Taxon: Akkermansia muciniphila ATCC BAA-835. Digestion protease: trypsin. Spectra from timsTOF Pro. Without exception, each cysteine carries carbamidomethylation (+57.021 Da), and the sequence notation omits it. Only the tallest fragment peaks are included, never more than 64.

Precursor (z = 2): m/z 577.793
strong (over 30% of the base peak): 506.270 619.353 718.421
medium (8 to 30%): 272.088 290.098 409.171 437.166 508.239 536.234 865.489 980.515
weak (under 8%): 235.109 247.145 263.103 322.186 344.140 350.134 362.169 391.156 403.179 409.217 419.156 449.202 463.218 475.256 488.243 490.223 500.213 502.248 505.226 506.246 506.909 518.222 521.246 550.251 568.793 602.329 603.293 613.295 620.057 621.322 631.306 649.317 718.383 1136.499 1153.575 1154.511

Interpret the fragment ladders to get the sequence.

The precursor is at m/z 577.793, its charge is 2+, and its neutral mass is 1153.571 Da.

Stepping through the y ions from the C-terminus, beginning from water plus a proton (19.018):
y2 322.186: +303.168 = a gap that may be F + R (this step gives no order)
y3 409.217: +87.031 = S
y4 506.270: +97.053 = P
y5 619.353: +113.083 = L/I
y6 718.421: +99.068 = V
y7 865.489: +147.068 = F
y8 980.515: +115.026 = D
Between the last y ion and the whole peptide (MH+): 174.06 = tentatively S + S

We read the b series from the N-terminus, starting from a proton (1.007):
b ion 290.098: +289.091 = a gap that may be C(+57.02) + E (this step gives no order)
b ion 437.166: +147.068 = F
b ion 536.234: +99.068 = V
b ion 649.317: +113.083 = L/I

Result: [174.06 Da]DFVLPS[303.168 Da], incomplete where a mass is shown. Any L could be I.

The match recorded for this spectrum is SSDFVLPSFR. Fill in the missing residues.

174.06 Da is SS, whose residues add up to 174.064.
303.168 Da is FR, whose residues add up to 303.170.
The peptide's calculated mass is 1153.577 Da.

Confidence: 0.99
Identified fragments:
- y2+, 322.186
- y3+, 409.217
- y4+, 506.270
- y5+, 619.353
- y6+, 718.421
- y7+, 865.489
- y8+, 980.515
- b3+, 290.098
- b4+, 437.166
- b5+, 536.234
- b6+, 649.317
- y5-NH3+, 602.329
- b3-H2O+, 272.088
- b4-H2O+, 419.156
- b5-H2O+, 518.222
- b6-H2O+, 631.306
- a4+, 409.171
- a5+, 508.239
- a6+, 621.322
- precursor-H2O++, 568.793
- int(SF), 235.109
- int(FV), 247.145
- int(DF), 263.103
- int(SDF), 350.134
- int(DFV), 362.169
- int(SDFV), 449.202
- int(DFVL), 475.256